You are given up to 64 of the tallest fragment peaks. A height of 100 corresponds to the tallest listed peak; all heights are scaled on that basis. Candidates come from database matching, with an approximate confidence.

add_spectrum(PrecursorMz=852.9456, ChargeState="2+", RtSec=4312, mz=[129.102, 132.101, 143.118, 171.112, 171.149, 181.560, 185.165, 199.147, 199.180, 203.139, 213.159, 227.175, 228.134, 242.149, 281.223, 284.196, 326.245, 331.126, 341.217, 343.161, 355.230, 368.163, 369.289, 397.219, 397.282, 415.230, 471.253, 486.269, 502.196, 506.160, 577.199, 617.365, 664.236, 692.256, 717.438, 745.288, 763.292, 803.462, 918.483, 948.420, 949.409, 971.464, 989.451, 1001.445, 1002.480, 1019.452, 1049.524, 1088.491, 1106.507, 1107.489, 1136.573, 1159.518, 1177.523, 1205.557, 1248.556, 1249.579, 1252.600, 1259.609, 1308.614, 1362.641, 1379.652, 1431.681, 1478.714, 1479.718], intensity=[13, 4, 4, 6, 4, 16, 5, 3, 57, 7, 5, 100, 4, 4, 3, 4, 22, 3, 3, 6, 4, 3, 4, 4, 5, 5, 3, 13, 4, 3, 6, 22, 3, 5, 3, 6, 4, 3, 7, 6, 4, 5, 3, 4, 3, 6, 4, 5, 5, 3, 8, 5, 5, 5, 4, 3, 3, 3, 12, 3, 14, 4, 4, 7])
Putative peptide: ILVAGDSMDSVKQSAAL, 0.99
Modified residues: none | Monoisotopic mass: 1703.8764 Da | Backbone bonds with an ion: 11 of 16 | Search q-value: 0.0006 | Protein match: AP-2 complex subunit alpha-1 (AP2A1, O95782) | Taxon: Homo sapiens | Cleavage: one end was not made by the enzyme
Peak labels: 132.101: y1; 143.118: internal VA-CO; 171.112: internal VA; 185.165: internal LV-CO; 199.180: a2; 203.139: y2; 213.159: internal LV; 227.175: b2; 228.134: internal VAG; 284.196: internal LVA; 326.245: b3; 331.126: internal AGDS; 341.217: internal LVAG; 343.161: internal VAGD; 369.289: a4; 397.282: b4; 415.230: internal KQSA; 471.253: y5-H2O; 617.365: y6; 803.462: y8; 918.483: y9; 971.464: b10-H2O; 989.451: b10; 1049.524: y10; 1136.573: y11; 1308.614: y13; 1362.641: y14-NH3; 1379.652: y14; 1478.714: y15; 1479.718: y15 isotope

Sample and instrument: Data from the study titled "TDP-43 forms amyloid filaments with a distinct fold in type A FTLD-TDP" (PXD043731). Biological source: Homo sapiens. Protease: chymotrypsin. Acquisition: HCD on Orbitrap Eclipse.